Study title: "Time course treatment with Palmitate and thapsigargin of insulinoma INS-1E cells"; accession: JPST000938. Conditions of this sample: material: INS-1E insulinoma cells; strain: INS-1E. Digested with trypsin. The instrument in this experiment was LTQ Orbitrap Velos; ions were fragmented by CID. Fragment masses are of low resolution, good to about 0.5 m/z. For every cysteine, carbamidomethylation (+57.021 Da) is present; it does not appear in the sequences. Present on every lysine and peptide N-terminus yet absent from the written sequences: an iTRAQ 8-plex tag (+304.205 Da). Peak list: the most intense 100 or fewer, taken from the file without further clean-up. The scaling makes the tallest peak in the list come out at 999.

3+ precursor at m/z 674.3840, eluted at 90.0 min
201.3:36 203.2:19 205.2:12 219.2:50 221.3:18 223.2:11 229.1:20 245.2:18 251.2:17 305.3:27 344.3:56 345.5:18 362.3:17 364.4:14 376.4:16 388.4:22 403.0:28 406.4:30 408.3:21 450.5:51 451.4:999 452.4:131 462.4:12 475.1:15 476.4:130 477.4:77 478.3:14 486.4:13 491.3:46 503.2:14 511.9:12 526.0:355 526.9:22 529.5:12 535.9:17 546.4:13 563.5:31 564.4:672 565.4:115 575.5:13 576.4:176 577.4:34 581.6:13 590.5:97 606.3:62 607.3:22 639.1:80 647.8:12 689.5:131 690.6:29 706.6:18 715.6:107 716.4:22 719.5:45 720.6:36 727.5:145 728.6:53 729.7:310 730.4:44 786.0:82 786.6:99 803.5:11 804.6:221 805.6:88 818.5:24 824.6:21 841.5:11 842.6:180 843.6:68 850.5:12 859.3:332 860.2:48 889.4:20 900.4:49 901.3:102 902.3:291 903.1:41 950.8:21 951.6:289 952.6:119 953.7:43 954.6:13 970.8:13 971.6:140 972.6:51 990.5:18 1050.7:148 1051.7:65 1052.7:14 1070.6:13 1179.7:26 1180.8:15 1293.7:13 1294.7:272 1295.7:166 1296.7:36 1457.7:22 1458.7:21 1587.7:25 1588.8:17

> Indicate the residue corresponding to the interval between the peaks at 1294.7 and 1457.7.
For a gap of 163.0, the match is tyrosine (Y), with residue mass 163.1.

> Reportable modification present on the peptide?
None.

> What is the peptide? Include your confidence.
TAVLDFVEDYLK, high

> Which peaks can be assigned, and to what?
* 451.4 = y1
* 564.4 = y2
* 727.5 = y3
* 842.6 = y4
* 971.6 = y5
* 1070.6 = y6
* 406.4 = b1
* 576.4 = b3
* 689.5 = b4
* 804.6 = b5
* 951.6 = b6
* 476.4 = b6++
* 1050.7 = b7
* 526.0 = b7++
* 1179.7 = b8
* 590.5 = b8++
* 1294.7 = b9
* 1457.7 = b10
* 729.7 = b10++
* 786.0 = b11++
* 824.6 = y4-H2O
* 639.1 = b9-H2O++
* 452.4 = y1 13C
* 565.4 = y2 13C
* 577.4 = b3 13C
* 690.6 = b4 13C
* 728.6 = y3 13C
* 805.6 = b5 13C
* 843.6 = y4 13C
* 952.6 = b6 13C
* 972.6 = y5 13C
* 1051.7 = b7 13C
* 1180.8 = b8 13C
* 1295.7 = b9 13C
* 1458.7 = b10 13C

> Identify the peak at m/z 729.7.
mz=729.7; ion=b10++; description=the first 10 residues (TAVLDFVEDY), charge 2+

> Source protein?
Syntaxin-18 (Stx18, Q68FW4, Rattus norvegicus), residues 132 to 143.